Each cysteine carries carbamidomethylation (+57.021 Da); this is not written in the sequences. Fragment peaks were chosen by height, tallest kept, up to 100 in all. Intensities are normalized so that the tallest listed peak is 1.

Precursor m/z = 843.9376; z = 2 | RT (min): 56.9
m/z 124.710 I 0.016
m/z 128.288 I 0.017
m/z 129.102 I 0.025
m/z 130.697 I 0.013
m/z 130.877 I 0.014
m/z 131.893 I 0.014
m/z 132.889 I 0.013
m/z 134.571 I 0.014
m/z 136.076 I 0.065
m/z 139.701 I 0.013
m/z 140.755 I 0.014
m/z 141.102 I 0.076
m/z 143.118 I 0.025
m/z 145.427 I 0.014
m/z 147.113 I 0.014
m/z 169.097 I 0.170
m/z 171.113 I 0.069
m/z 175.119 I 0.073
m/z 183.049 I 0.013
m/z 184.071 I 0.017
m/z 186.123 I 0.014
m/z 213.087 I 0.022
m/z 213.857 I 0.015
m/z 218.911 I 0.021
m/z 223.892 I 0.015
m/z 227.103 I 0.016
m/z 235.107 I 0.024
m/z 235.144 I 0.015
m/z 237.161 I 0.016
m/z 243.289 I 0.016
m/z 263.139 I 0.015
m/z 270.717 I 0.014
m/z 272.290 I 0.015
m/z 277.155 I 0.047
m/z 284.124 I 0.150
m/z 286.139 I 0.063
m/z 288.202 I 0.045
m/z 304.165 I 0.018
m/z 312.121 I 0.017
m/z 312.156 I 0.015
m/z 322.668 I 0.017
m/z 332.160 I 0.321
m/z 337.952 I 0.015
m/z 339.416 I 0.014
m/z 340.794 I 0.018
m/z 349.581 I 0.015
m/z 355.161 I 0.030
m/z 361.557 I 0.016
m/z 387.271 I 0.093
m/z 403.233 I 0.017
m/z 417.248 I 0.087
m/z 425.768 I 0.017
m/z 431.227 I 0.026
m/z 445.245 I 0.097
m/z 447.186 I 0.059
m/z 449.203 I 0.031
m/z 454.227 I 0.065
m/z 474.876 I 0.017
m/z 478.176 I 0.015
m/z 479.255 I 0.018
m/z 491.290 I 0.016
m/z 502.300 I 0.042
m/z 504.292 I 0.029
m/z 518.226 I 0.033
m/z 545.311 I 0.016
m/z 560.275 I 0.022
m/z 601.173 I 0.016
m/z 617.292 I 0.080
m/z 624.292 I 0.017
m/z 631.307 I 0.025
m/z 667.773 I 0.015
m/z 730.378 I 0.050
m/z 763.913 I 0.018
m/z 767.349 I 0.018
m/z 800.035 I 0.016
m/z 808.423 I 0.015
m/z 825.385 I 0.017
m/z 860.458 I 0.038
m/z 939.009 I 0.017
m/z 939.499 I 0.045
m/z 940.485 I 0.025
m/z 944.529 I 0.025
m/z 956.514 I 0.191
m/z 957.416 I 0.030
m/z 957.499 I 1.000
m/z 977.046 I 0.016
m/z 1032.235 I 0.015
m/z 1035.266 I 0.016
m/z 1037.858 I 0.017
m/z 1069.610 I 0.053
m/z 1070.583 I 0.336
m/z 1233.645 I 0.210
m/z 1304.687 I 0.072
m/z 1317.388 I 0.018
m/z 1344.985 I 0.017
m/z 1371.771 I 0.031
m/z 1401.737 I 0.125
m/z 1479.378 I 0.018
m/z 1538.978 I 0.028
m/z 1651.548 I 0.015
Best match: VADPAYLPTQQ[Deamidated]DVLR
Chance of being right: 0.55
Other possibilities: VADPAYLPTQ[Deamidated]QDVLR 0.45
From protein: Guanine nucleotide-binding protein G(q) subunit alpha (GNAQ, P50148)
Peaks accounted for, taking the likeliest candidate:
136.076 → imm(Y)
141.102 → internal PA-CO
143.118 → a_2
169.097 → internal PA
171.113 → b_2
175.119 → y_1
213.087 → internal DP
235.107 → internal AY
277.155 → internal YL
284.124 → internal ADP
286.139 → b_3
288.202 → y_2
332.160 → internal PAY
355.161 → internal ADPA
387.271 → y_3
445.245 → internal PAYL
447.186 → internal DPAY
454.227 → b_5
479.255 → y_8(2+)
502.300 → y_4
617.292 → b_6
730.378 → b_7
957.499 → y_8
1070.583 → y_9
1233.645 → y_10
1304.687 → y_11
1401.737 → y_12

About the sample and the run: The material is from Homo sapiens. Experimental condition: clinical group: histologically normal; time: adult; material: platelets; extract: SDS-PAGE gel protein fractionation; method: gel fractionation, LTQ Orbitrap Elite; fraction: 14. Digested with trypsin. Dissociation method: HCD.